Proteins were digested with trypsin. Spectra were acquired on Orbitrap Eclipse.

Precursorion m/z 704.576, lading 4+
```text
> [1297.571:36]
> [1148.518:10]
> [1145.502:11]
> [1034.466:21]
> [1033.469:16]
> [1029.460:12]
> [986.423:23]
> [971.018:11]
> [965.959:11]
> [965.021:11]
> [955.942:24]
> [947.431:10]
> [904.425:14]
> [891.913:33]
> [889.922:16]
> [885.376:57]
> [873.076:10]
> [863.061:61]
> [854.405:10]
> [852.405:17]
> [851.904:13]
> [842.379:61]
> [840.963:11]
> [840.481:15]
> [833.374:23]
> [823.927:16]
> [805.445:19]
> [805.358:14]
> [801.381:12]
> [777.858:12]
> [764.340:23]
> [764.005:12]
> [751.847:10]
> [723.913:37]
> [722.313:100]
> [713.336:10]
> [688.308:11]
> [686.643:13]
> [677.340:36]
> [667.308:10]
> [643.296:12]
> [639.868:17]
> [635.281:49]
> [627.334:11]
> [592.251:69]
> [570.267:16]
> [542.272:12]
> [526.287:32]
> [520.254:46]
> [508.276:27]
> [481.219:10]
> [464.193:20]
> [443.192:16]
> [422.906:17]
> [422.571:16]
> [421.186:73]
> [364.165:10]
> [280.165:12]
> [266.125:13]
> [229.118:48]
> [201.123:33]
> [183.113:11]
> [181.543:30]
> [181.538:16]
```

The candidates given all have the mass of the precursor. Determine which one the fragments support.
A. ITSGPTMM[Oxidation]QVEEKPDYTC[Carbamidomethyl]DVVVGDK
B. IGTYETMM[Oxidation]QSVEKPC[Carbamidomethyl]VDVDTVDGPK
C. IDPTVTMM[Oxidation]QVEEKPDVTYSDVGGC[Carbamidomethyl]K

Option C: IDPTVTMM[Oxidation]QVEEKPDVTYSDVGGC[Carbamidomethyl]K. Matching b and y ions: 0 for A, 1 for B and 25 for C.

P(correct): 85%
Other contenders: IDPTVTM[Oxidation]MQVEEKPDVTYSDVGGC[Carbamidomethyl]K (10%)
Peak assignments, taking the likeliest candidate: 364.165 (y_3); 421.186 (y_4); 520.254 (y_5); 635.281 (y_6); 722.313 (y_7); 885.376 (y_8); 443.192 (y_8(2+)); 986.423 (y_9); 1297.571 (y_12); 713.336 (y_13(2+)); 777.858 (y_14(2+)); 842.379 (y_15(2+)); 891.913 (y_16(2+)); 955.942 (y_17(2+)); 1029.460 (y_18(2+)); 686.643 (y_18(3+)); 1145.502 (y_20(2+)); 764.005 (y_20(3+)); 863.061 (y_23(3+)); 229.118 (b_2); 526.287 (b_5); 627.334 (b_6); 1033.469 (b_9); 965.959 (b_17(2+)); 1148.518 (b_20(2+)); 592.251 (y_11-NH3(2+)); 833.374 (y_15-H2O(2+)); 947.431 (y_17-NH3(2+)); 508.276 (b_5-H2O); 201.123 (a_2); 764.340 (y_20(3+) M+1); 1034.466 (b_9 M+1)